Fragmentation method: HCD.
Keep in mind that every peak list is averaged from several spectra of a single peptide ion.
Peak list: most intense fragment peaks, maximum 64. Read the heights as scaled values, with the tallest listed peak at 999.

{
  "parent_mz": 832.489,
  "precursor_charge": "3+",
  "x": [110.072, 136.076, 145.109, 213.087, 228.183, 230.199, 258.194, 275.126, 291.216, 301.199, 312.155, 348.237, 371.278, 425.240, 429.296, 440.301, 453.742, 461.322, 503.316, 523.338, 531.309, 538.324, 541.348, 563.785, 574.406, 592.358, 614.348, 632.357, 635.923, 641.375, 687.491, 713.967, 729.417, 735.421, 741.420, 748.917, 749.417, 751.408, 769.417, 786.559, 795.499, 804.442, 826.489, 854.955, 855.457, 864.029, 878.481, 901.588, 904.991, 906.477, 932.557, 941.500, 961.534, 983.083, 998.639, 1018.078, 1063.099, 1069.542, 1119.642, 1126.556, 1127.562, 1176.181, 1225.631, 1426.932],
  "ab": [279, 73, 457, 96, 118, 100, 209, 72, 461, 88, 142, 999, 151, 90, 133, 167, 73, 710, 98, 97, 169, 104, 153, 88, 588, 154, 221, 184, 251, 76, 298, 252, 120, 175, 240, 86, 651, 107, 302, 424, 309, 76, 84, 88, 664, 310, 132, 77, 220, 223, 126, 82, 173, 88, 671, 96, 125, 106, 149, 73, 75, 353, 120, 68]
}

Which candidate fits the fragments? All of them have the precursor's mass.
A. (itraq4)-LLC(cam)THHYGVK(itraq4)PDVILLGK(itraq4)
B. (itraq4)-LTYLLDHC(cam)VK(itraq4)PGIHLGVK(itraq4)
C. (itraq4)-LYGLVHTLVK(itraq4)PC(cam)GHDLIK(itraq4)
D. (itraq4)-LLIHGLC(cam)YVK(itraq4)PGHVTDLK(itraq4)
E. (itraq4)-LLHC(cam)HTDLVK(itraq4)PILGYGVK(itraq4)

Candidate A. Looking at matched b and y ions, we get 33 for A, 3 for B, 6 for C, 5 for D and 8 for E.

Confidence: high, 99%
Peak identities: 110.072 [imm(H)] | 136.076 [imm(Y)] | 145.109 [whole tag] | 213.087 [int. PD] | 230.199 [a_1] | 258.194 [b_1] | 275.126 [int. HH] | 291.216 [y_1] | 312.155 [int. PDV] | 348.237 [y_2] | 371.278 [b_2] | 425.240 [int. PDVI] | 429.296 [int. GVK(itraq4)] | 453.742 [b_6^2] | 461.322 [y_3] | 503.316 [a_3] | 531.309 [b_3] | 538.324 [int. PDVIL] | 563.785 [b_8^2] | 574.406 [y_4] | 592.358 [int. YGVK(itraq4)] | 614.348 [b_4-18] | 632.357 [b_4] | 635.923 [y_9^2] | 687.491 [y_5] | 713.967 [y_11^2] | 741.420 [a_5] | 749.417 [b_10^2] | 751.408 [b_5-18] | 769.417 [b_5] | 786.559 [y_6] | 795.499 [y_12^2] | 826.489 [precursor-18^3] | 855.457 [b_12^2] | 864.029 [y_13^2] | 878.481 [a_6] | 901.588 [y_7] | 904.991 [b_13^2] | 906.477 [b_6] | 932.557 [y_14^2] | 961.534 [b_14^2] | 983.083 [y_15^2] | 998.639 [y_8] | 1018.078 [b_15^2] | 1063.099 [y_16^2] | 1069.542 [b_7] | 1119.642 [y_17^2] | 1126.556 [b_8] | 1127.562 [b_8 M+1] | 1225.631 [b_9] | 1426.932 [y_11]